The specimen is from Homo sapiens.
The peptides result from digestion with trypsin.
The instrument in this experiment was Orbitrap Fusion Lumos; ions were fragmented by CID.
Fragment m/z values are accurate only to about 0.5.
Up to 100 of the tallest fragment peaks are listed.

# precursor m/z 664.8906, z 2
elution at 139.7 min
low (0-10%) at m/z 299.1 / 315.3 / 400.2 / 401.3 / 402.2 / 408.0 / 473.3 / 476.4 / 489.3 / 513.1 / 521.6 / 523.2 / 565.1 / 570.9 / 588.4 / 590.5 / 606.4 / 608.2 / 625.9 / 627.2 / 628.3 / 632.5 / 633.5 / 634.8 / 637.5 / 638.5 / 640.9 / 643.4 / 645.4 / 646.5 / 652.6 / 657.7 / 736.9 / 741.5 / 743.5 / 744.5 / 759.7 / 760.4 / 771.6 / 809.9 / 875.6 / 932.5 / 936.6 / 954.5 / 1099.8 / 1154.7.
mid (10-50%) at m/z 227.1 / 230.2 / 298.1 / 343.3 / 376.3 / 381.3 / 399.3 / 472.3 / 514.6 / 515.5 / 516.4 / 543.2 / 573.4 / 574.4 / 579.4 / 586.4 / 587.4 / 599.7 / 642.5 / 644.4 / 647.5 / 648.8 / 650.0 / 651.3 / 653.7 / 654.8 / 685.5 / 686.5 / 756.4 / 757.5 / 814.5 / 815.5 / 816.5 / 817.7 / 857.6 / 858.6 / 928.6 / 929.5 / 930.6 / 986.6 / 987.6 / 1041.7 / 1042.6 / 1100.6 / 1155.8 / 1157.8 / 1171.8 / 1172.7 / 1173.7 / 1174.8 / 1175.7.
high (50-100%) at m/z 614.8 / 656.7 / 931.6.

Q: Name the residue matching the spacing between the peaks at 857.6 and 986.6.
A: That is a gap of 129.0, so it matches glutamate (E) (residue mass 129.0).

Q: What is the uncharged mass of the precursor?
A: It is 1327.767 Da, since (m/z − 1.00728) × 2 gives that value.

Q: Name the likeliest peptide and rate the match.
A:
* [TMT6plex]-LENVENLLR (99%)

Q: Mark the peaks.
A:
515.5 → y4
644.4 → y5
743.5 → y6
857.6 → y7
986.6 → y8
343.3 → b1
472.3 → b2
586.4 → b3
685.5 → b4
814.5 → b5
928.6 → b6
1041.7 → b7
1154.7 → b8
315.3 → a1
645.4 → y5 13C

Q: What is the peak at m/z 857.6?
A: The signal at m/z 857.6 corresponds to y7, namely the last 7 residues (NVENLLR), charge 1+.

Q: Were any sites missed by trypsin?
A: It has none.

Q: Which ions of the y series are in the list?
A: y4, y5, y6, y7 and y8.